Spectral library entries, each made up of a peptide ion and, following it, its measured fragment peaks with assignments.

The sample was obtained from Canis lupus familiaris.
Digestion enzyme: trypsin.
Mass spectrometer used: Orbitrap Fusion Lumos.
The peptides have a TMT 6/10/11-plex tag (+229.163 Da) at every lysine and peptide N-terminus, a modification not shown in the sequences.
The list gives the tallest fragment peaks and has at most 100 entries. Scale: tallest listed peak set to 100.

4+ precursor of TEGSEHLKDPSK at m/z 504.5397
102.055	1.5 immonium E
110.071	23.1 immonium H
159.089	1.2
173.149	1.5
177.099	6.0
221.103	1.4
223.156	1.6 y2-H2O²⁺
229.167	1.2
230.170	25.9 whole tag
246.165	100.0
248.181	1.3
249.098	1.2
251.150	1.3 internal HL
259.155	1.5
280.684	1.4 y3²⁺
304.708	1.5
327.215	38.3
330.270	1.4
331.218	2.5 b1
370.265	34.0
376.276	13.0 y1
376.303	1.2
386.260	3.1
405.245	1.4
412.708	1.1
417.737	1.0
432.265	1.7 a2
460.260	4.4 b2
463.308	10.7 y2
465.542	1.5
471.350	1.6 internal LK
473.255	1.3
473.292	13.1 internal KD
473.926	1.2
481.549	1.6
485.599	3.7
487.198	1.0
498.768	1.1
500.287	1.0
501.287	2.6
514.393	1.2
516.325	3.9
517.283	6.9 b3
542.351	1.4 y3-H2O
545.313	2.1
553.300	1.2
559.358	2.5
560.361	60.5 y3
572.866	1.4
576.320	4.6 a4
586.304	3.3 b4-H2O
586.377	15.2 internal LKD
593.824	1.2
604.316	13.4 b4
650.838	1.3
670.884	1.2 b8²⁺
675.388	6.6 y4
704.355	1.1
705.362	15.4 a5
715.347	3.7 b5-H2O
719.392	1.4 b9-H2O²⁺
723.436	15.7 internal HLKD
732.354	2.0
733.357	45.8 b5
778.450	1.4 y10²⁺
842.422	8.7 a6
852.405	4.2 b6-H2O
852.497	3.1
870.416	26.5 b6
877.531	1.7
943.637	1.9
983.501	2.1 b7
990.615	1.4
1007.619	90.3
1032.647	22.5 y5
1042.632	2.2
1145.730	17.3 y6
1282.789	7.2 y7
1301.673	3.9
1340.757	7.2 b8
1424.628	1.8
1437.775	1.9 b9-H2O
1455.786	34.2 b9
1510.658	8.0
1860.020	2.2
Probability: 99%

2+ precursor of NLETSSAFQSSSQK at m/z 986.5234
108.927	12.5
109.401	11.4
117.110	13.8
120.026	12.2
120.231	15.9
137.138	13.2
141.607	13.0
143.685	14.3
147.952	16.7
147.960	31.8
147.970	65.7
147.980	47.6
147.989	26.0
147.997	14.2
148.077	13.8
154.772	15.2
157.131	16.3
159.285	13.7
166.590	16.5
174.254	16.3
217.254	19.5
230.170	100.0 whole tag
240.935	14.9
276.638	16.9
285.088	16.1
316.219	19.1 a1
344.213	96.1 b1
349.220	17.4
376.276	48.7 y1
383.320	19.8
429.303	39.5 a2
457.299	41.5 b2
555.089	18.1
558.351	22.8 a3
586.337	45.1 b3
687.389	21.5 b4
744.952	19.4
765.428	39.0 y5
861.451	21.5 b6
893.490	29.8 y6
918.324	22.5
932.490	30.1 b7
978.503	31.0
1148.198	19.5
1264.635	22.7
1387.711	33.5
1743.895	19.5
1818.943	25.0
1934.802	21.6
Probability: 99%

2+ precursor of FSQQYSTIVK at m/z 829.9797
100.884	1.3
104.805	1.3
105.901	1.5
110.071	1.5
111.495	1.6
148.449	1.6
155.126	2.9
173.149	8.3
186.153	7.3
199.926	2.4
216.098	4.5 internal SQ
230.170	100.0 whole tag
230.184	4.2
248.180	2.6
304.184	2.3
310.393	2.3
331.217	4.0
343.255	4.1
344.157	3.2 internal SQQ
349.244	13.6 a1
357.795	2.4
359.213	5.2
376.276	50.2 y1
377.239	18.2 b1
436.275	3.5 a2
456.339	3.8
464.271	12.6 b2
474.241	12.1
475.345	22.7 y2
489.295	2.7
489.361	8.4
528.228	2.7
544.486	3.1
564.336	7.5 a3
588.431	12.6 y3
592.331	18.8 b3
602.448	2.9
609.361	4.8
646.390	2.8
686.981	2.7
689.485	3.6 y4
689.935	4.2
692.396	7.3 a4
720.391	20.9 b4
776.436	2.9
776.510	11.5 y5
799.898	2.7
813.486	2.5
833.386	4.3
855.463	4.0 a5
883.452	9.9 b5
891.553	3.0
908.934	4.4
926.516	2.8
939.575	8.5 y6
970.487	8.6 b6
1008.044	4.5
1028.537	2.8
1043.545	6.0 a7
1051.607	3.1
1053.530	6.5 b7-H2O
1067.632	3.4 y7
1068.635	7.6
1071.537	9.7 b7
1111.481	6.4
1126.603	2.6
1157.617	3.1
1166.604	3.6 b8-H2O
1184.620	7.4 b8
1196.695	4.7
1223.734	4.3
1266.692	2.8
1283.721	9.1
1284.691	11.1
1430.792	8.5
1487.814	5.9
1501.835	7.1
1504.842	21.8
1641.950	6.1
Probability: 99%

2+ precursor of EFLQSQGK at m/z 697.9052
109.174	1.1
110.071	1.9
114.566	1.3
115.214	1.1
120.081	2.5 immonium F
132.109	1.3
134.568	1.3
142.732	1.7
143.015	1.3
147.941	3.0
147.953	2.1
147.963	3.6
147.973	6.6
147.982	2.8
147.991	2.0
148.019	1.5
156.122	2.1
160.420	1.5
173.150	8.4
175.119	3.8
175.156	2.0
186.153	7.0
188.160	4.8
196.659	1.4
200.206	1.5
229.167	3.0
230.170	100.0 whole tag
233.164	2.6 internal FL-CO
242.151	1.8 internal LQ
248.180	2.3
261.159	2.0 internal FL
274.225	1.8
276.167	3.3
298.856	1.6
301.244	1.6
330.270	2.0
331.218	30.4 a1
358.210	2.2
359.213	81.2 b1
376.276	21.0 y1
412.637	1.8
433.298	41.0 y2
438.209	1.8
476.252	2.0 internal FLQS
478.287	22.3 a2
493.275	3.7
505.299	2.4
506.282	69.1 b2
506.325	2.5
544.330	6.6 y3-NH3
561.357	26.5 y3
591.371	17.7 a3
604.309	3.7
619.367	50.7 b3
622.332	2.6
636.393	10.5
648.389	60.5 y4
651.322	3.2
665.913	3.0
719.431	10.2 a4
741.413	2.5
744.437	2.1
747.425	43.5 b4
758.437	6.4 y5-H2O
759.421	15.9 y5-NH3
764.397	2.1
776.449	33.4 y5
806.464	5.9 a5
816.448	6.6 b5-H2O
834.458	18.6 b5
851.482	6.8
882.487	2.7
889.532	24.2 y6
916.513	2.0
934.520	6.8 a6
944.506	4.2 b6-H2O
962.516	17.1 b6
991.541	2.7 a7
1008.510	1.8
1019.542	8.8 b7
1036.599	33.2 y7
1037.553	9.6
1051.272	2.3
1084.576	2.7
1086.578	2.2
1147.634	4.0
1165.643	20.6
1178.099	2.0
1209.667	2.9
1219.667	4.3
1222.666	11.9
1236.682	21.5
1239.689	54.4
1376.794	14.3
Probability: 99%

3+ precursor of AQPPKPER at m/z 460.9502
101.878	2.8
110.071	8.2
110.549	3.2
112.087	4.3 immonium R-NH3
113.350	2.9
116.071	6.5
116.157	3.3
117.322	3.1
136.076	4.6
139.114	3.5
143.776	3.7
156.076	10.1
158.093	5.0 y1-NH3
173.150	6.9
175.119	41.6 y1
185.092	4.2
227.102	5.7
230.170	61.5 whole tag
248.181	9.4
257.165	24.5
265.649	4.6
273.213	10.6 a1
287.191	5.4
301.207	26.3 b1
308.874	4.7
338.183	19.1
376.275	17.3
384.188	10.0 y3-NH3
386.261	7.2
393.233	9.9
401.214	10.9 y3
404.237	12.8
416.753	8.8
429.220	4.4
429.294	17.5
429.794	100.0
437.957	10.1
443.269	13.5
452.247	6.3
452.746	14.3
455.283	7.0
476.826	7.6
487.033	5.0
490.818	32.2 b5²⁺
532.308	6.6 y7-NH3²⁺
552.372	5.9 internal PPK
556.332	5.2
580.641	5.1
584.325	17.9
603.861	5.6 b7²⁺
616.304	10.4
621.301	9.3
640.398	8.1
703.466	24.5
764.375	7.1
767.383	22.1
798.454	8.7
855.531	7.2 y5
857.525	29.1
920.574	20.8
952.578	36.1 y6
1070.606	7.4
1072.600	11.7
1222.712	12.2
1245.682	5.7
1308.577	6.2
1322.339	6.4
Probability: 95%

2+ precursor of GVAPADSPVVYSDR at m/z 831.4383
102.552	4.0
105.051	3.9
106.065	4.7
112.087	4.9 immonium R-NH3
124.535	5.1
147.953	5.8
147.963	11.6
147.972	23.4
147.982	10.3
147.992	9.7
158.092	6.4 y1-NH3
175.119	42.3 y1
209.746	5.4
230.170	71.3 whole tag
248.180	7.1
273.121	6.5 y2-NH3
284.160	9.2 internal SPV
287.191	23.1 b1
327.593	6.7
356.289	6.6
358.265	35.4 a2
376.275	11.3
386.260	59.1 b2
405.222	12.5
425.743	7.4
429.302	10.0 a3
457.297	52.5 b3
523.213	9.2 y4-NH3
625.387	8.6 b5
740.414	42.4 b6
751.494	8.6
752.236	7.3
809.438	14.2 b7-H2O
827.444	15.4 b7
835.432	12.7 y7
922.464	100.0 y8
937.060	6.6
995.576	8.6 a9
1023.564	10.5 b9
1122.633	12.1 b10
1205.579	42.5 y11
1276.614	21.4 y12
1432.701	9.2
1506.755	31.2
Probability: 99%